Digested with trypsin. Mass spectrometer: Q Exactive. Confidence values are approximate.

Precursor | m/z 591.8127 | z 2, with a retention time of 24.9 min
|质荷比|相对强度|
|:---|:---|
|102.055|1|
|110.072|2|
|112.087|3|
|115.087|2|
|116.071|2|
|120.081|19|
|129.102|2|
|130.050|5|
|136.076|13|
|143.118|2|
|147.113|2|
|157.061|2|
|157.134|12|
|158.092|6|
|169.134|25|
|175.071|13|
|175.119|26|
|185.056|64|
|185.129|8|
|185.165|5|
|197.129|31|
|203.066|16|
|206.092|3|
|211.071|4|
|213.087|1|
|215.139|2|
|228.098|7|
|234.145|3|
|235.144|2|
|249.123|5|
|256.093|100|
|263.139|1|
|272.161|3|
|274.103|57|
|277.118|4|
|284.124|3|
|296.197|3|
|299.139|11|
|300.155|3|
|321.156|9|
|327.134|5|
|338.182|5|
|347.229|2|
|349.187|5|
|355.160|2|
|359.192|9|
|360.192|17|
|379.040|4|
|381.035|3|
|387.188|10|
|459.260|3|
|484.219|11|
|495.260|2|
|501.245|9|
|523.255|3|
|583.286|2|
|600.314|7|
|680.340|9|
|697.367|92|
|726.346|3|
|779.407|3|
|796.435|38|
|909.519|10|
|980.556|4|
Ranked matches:
1. DSAIVPVYYR - 99%
Modifications: none | Elemental formula: C55H83N13O16 | Precursor error: +2.3 ppm | Explained intensity: 87% | Stretches of unproven order: D1-S2
Peak labels:
| m/z | ion |
|---|---|
| 256.093 | b3-H2O+ |
| 697.367 | y5+ |
| 185.056 | b2-H2O+ |
| 274.103 | b3+ |
| 796.435 | y6+ |
| 197.129 | int. VP |
| 175.119 | y1+ |
| 169.134 | int. VP-CO |
| 360.192 | int. PVY |
| 203.066 | b2+ |
| 136.076 | immonium Y |
| 175.071 | a2+ |
| 157.134 | int. AI-CO |
| 484.219 | y3-NH3+ |
| 299.139 | int. YY-CO |
| 909.519 | y7+ |
| 387.188 | b4+ |
| 359.192 | a4+ |
| 321.156 | y2-NH3+ |
| 501.245 | y3+ |
| 680.340 | y5-NH3+ |
| 185.129 | int. AI |
| 600.314 | y4+ |
| 158.092 | y1-NH3+ |
| 327.134 | int. YY |
| 338.182 | y2+ |
| 349.187 | y5++ |
| 980.556 | y8+ |
| 296.197 | int. VPV |
| 112.087 | immonium R-NH3 |
| 523.255 | int. PVYY |
| 272.161 | int. SAI |
| 779.407 | y6-NH3+ |
| 459.260 | int. VPVY |
| 235.144 | int. VY-CO |
| 583.286 | y4-NH3+ |
| 263.139 | int. VY |